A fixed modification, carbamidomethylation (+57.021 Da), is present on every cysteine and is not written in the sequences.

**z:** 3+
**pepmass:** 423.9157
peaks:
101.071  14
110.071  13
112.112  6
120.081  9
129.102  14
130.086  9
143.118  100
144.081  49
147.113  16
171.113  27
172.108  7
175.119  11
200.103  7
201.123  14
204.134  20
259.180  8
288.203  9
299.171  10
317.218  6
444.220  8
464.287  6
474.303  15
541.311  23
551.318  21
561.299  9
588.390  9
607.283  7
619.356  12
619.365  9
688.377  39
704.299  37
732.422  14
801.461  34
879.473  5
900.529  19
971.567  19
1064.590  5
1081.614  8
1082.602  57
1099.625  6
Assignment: AVQAVLHSFLGK
Estimated probability: 99%
Close rivals: none
Modified residues: none | Chemical formula: C59H96N16O15 | Precursor mass error: +0.9 ppm | Share of listed intensity explained: 68% | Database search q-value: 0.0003
Interpreted peaks: 101.071 [Imm-Q], 110.071 [Imm-H], 120.081 [Imm-F], 129.102 [y1-H2O], 130.086 [y1-NH3], 143.118 [a2], 147.113 [y1], 171.113 [b2], 172.108 [int QA-CO], 200.103 [int QA], 204.134 [y2], 299.171 [b3], 317.218 [y3], 464.287 [y4], 541.311 [y10-H2O++], 551.318 [y5], 688.377 [y6], 801.461 [y7], 900.529 [y8], 971.567 [y9], 1081.614 [y10-H2O], 1082.602 [y10-NH3], 1099.625 [y10]

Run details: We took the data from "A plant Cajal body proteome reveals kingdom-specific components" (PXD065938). Organism: Nicotiana benthamiana. Sample conditions: material: leaf nuclear fractions and isolated Cajal bodies; extract: fluorescence-activated sorted nuclei and particles, crosslink reversed; method: label-free, Orbitrap Exploris 480, top20 HCD; pooled peak list. For digestion, trypsin was used. Processing: isotope clusters collapsed and converted to charge 1; other peaks left as measured.